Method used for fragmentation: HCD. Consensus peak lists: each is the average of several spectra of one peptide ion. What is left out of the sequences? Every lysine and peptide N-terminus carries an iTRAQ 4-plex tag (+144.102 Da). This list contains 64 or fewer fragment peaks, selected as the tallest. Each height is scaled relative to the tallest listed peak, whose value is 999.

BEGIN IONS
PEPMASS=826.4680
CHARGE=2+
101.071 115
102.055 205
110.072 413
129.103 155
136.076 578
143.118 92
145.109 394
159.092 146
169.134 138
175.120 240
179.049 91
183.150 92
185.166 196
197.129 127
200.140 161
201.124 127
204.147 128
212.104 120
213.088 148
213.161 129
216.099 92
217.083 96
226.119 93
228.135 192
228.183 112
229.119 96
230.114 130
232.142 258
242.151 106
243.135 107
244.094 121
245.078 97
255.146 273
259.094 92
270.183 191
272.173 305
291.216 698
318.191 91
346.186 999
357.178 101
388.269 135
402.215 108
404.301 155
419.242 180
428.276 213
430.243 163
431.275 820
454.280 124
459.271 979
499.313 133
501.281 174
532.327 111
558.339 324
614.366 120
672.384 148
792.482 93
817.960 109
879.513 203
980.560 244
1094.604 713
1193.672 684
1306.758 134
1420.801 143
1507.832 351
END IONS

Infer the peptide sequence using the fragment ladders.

With a charge of 2+, the precursor at m/z 826.4680 amounts to 1650.921 Da as a neutral molecule.

y-ion ladder, read starting at the C-terminus, from H2O plus a proton (19.018):
y1 175.120: +156.102 = R
y2 272.173: +97.053 = P
y3 419.242: +147.069 = F
y4 532.327: +113.085 = L/I
y6 792.482: +260.155 = maybe F + L/I; order not shown
y7 879.513: +87.031 = S
y8 980.560: +101.047 = T
y9 1094.604: +114.044 = N
y10 1193.672: +99.068 = V
y11 1306.758: +113.086 = L/I
y12 1420.801: +114.043 = N
Delta (MH+ - last y): 231.13 = S with the terminal +144.10

b ladder (N-terminus first), start = proton (1.007):
b1 232.142: +231.135 = S with the terminal +144.10
b2 346.186: +114.044 = N
b3 459.271: +113.085 = L/I
b4 558.339: +99.068 = V
b5 672.384: +114.045 = N

Result: SNLVNTS{260.155}LFPR, incomplete where a mass is shown. Leu and Ile weigh the same, so both are written L.

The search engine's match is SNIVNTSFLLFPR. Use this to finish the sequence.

Gap 260.155 -> FL (260.152)
Calculated mass 1650.922 Da; observed 1650.921 Da.

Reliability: near certain, 99%
Fragment matches: 145.109 tag ion, 175.120 y1, 185.166 IV-CO internal, 200.140 NI-CO internal, 204.147 a1, 213.161 IV internal, 216.099 NT internal, 228.135 NI internal, 232.142 b1, 255.146 y2-NH3, 272.173 y2, 318.191 a2, 346.186 b2, 402.215 y3-NH3, 419.242 y3, 431.275 a3, 459.271 b3, 532.327 y4, 558.339 b4, 672.384 b5, 792.482 y6, 817.960 parent-NH3^2+, 879.513 y7, 980.560 y8, 1094.604 y9, 1193.672 y10, 1306.758 y11, 1420.801 y12